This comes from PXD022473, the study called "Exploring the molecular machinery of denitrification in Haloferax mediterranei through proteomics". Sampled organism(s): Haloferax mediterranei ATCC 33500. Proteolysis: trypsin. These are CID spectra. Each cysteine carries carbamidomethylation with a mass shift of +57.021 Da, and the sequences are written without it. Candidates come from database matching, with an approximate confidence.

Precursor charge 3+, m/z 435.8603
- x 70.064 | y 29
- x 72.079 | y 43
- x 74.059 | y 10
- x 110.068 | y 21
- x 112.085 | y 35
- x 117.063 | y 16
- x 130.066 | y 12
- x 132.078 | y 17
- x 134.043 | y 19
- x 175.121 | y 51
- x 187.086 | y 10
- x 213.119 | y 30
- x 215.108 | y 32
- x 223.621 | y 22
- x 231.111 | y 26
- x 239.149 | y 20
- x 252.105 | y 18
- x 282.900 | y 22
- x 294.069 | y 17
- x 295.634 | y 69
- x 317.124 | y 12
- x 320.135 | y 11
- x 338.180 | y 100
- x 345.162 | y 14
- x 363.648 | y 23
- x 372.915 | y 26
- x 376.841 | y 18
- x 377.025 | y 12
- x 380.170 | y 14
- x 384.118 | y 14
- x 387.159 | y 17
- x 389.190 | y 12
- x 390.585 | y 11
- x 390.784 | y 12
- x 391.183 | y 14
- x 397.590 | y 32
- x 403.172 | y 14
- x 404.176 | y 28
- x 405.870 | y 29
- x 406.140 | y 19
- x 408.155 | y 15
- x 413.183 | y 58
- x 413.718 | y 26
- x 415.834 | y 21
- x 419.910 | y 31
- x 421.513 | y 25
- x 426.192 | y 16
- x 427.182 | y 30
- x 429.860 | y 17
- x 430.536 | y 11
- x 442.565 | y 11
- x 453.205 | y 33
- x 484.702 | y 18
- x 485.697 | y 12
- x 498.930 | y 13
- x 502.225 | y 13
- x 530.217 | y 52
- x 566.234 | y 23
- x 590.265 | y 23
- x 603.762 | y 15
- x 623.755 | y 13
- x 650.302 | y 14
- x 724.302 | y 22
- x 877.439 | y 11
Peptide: REDEWHDYR, probability 99%
Formula: C56H76N18O19; Monoisotopic mass: 1304.5534 Da; Mass error: +4.3 ppm; Bond coverage: 5 of 8; Protein: Fe3+-hydroxamate ABC transporter substrate-binding protein (HFX_1529, I3R4S6); Protein positions: 195-203; Species: Haloferax mediterranei; Order not fixed by the main ion series: R1-E4
Fragment ions: 110.068 immonium H, 112.085 immonium R-17, 175.121 y1, 295.634 y4(2+), 338.180 y2, 380.170 y5-17(2+), 427.182 b6(2+), 429.860 parent-18(3+), 453.205 y3, 484.702 b7(2+), 502.225 a4, 530.217 b4, 566.234 b8(2+), 590.265 y4